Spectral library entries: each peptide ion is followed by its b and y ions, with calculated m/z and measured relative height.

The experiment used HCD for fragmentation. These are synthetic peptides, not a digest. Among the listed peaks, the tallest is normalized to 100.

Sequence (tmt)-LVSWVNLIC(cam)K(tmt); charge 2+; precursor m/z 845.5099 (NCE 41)
343.254   100% b1
376.276   29% y1
442.323   54% b2
529.355   62% b3
536.306   60% y2
649.390   26% y3
715.434   31% b4
762.474   13% y4
814.502   22% b5
876.517   21% y5
928.545   32% b6
975.586   10% y6
1041.629   12% b7
1154.714   3% b8
1161.665   3% y7
1248.697   6% y8
1347.766   3% y9

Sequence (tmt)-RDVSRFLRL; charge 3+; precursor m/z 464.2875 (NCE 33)
132.102   2% y1
193.639   1% b1²⁺
251.153   9% b2²⁺
288.203   2% y2
386.271   5% b1
396.248   1% y6²⁺
401.287   2% y3
422.254   10% b5²⁺
445.782   100% y7²⁺
495.788   3% b6²⁺
501.298   41% b2
503.296   12% y8²⁺
548.355   12% y4
552.330   7% b7²⁺
630.380   2% b8²⁺

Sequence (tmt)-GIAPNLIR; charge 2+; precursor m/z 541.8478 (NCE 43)
175.119   82% y1
287.192   27% b1
288.203   9% y2
400.276   42% b2
401.287   10% y3
471.313   100% b3
515.330   3% y4
568.366   3% b4
612.383   19% y5
682.409   95% b5
683.420   38% y6
795.493   25% b6
796.504   12% y7

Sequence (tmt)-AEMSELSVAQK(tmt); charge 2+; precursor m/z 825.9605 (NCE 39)
301.207   55% b1
376.276   79% y1
430.250   100% b2
504.334   46% y2
561.290   36% b3
575.371   65% y3
648.322   27% b4
674.440   18% y4
761.472   29% y5
777.365   58% b5
874.556   15% y6
890.449   31% b6
977.481   36% b7
1003.599   5% y7
1076.550   9% b8
1090.631   9% y8
1147.587   11% b9
1221.671   5% y9
1275.645   4% b10
1350.714   3% y10

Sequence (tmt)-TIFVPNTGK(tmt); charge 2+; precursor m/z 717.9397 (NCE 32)
331.218   40% b1
373.224   4% y5²⁺
376.276   8% y1
433.297   12% y2
444.302   42% b2
534.345   8% y3
591.370   62% b3
648.388   4% y4
690.439   62% b4
745.441   100% y5
844.509   11% y6
901.534   1% b6
991.577   11% y7
1002.582   1% b7
1104.661   5% y8

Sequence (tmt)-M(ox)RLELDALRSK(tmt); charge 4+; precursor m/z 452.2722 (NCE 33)
232.158   2% y2²⁺
267.157   5% b2²⁺
310.208   2% y3²⁺
366.750   3% y4²⁺
376.276   14% y1
377.206   1% b1
388.220   4% b4²⁺
402.269   100% y5²⁺
425.261   2% y9³⁺
444.762   2% b5²⁺
448.594   4% b9³⁺
459.782   39% y6²⁺
463.308   31% y2
477.294   19% y10³⁺
502.276   27% b6²⁺
516.324   35% y7²⁺
537.794   15% b7²⁺
580.845   17% y8²⁺
594.336   3% b8²⁺
637.388   11% y9²⁺
715.903   1% b10²⁺

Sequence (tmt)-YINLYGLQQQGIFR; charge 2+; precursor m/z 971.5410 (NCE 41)
175.119   42% y1
322.187   8% y2
393.234   100% b1
435.271   4% y3
492.293   10% y4
506.318   31% b2
620.352   72% y5
733.445   29% b4
748.410   6% y6
876.469   7% y7
896.508   16% b5
953.529   27% b6
989.553   4% y8
1046.574   14% y9
1066.613   6% b7
1194.672   6% b8
1209.637   12% y10
1322.722   7% y11
1436.765   8% y12
1549.849   5% y13

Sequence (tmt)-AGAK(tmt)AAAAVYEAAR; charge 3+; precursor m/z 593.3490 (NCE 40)
175.119   63% y1
246.156   5% y2
301.207   18% b1
317.193   38% y3
358.229   9% b2
393.766   11% b4²⁺
429.284   20% b5²⁺
446.236   4% y4
464.803   28% b6²⁺
500.321   51% b7²⁺
535.840   100% b8²⁺
585.374   59% b9²⁺
609.299   10% y5
666.906   15% b10²⁺
675.391   4% y11²⁺
708.367   6% y6
710.909   3% y12²⁺
731.427   17% b11²⁺
739.420   11% y13²⁺
766.945   3% b12²⁺
779.405   9% y7
802.464   3% b13²⁺
850.442   10% y8
921.479   10% y9
992.516   10% y10
999.635   1% b7
1070.672   2% b8
1169.741   1% b9

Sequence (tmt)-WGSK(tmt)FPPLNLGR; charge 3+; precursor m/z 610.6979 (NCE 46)
175.119   50% y1
232.140   13% y2
335.206   2% y6²⁺
345.224   12% y3
383.732   1% y7²⁺
416.250   21% b1
459.284   95% b4²⁺
473.271   13% b2
532.818   100% b5²⁺
560.303   15% b3
572.352   9% y5
581.345   11% b6²⁺
629.871   2% b7²⁺
635.895   3% y9²⁺
669.404   34% y6
679.411   3% y10²⁺
686.413   7% b8²⁺
707.922   11% y11²⁺
743.435   10% b9²⁺
766.457   78% y7
828.487   3% b11²⁺
913.525   22% y8
917.561   6% b4
1064.629   5% b5
1258.735   9% b7
1414.837   3% y11

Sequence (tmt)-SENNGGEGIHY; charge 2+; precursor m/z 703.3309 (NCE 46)
182.081   15% y1
317.202   49% b1
319.140   76% y2
446.245   65% b2
560.288   75% b3
674.331   49% b4
731.352   47% b5
788.374   86% b6
917.416   100% b7
974.438   98% b8

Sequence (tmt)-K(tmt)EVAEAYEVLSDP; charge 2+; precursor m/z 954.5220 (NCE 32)
116.071   5% y1
231.098   3% y2
543.832   14% b6²⁺
587.428   2% b1
625.363   19% b7²⁺
689.885   100% b8²⁺
716.471   2% b2
739.419   63% b9²⁺
795.961   15% b10²⁺
815.539   1% b3
839.477   4% b11²⁺
886.576   2% b4
896.990   20% b12²⁺
1015.619   3% b5
1086.656   4% b6
1249.719   3% b7
1378.762   7% b8
1477.830   3% b9

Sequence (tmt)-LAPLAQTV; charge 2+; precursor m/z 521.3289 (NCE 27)
118.086   7% y1
219.134   67% y2
343.254   4% b1
347.193   6% y3
414.291   28% b2
418.230   2% y4
511.344   3% b3
624.428   100% b4
695.465   96% b5
823.524   80% b6
924.572   2% b7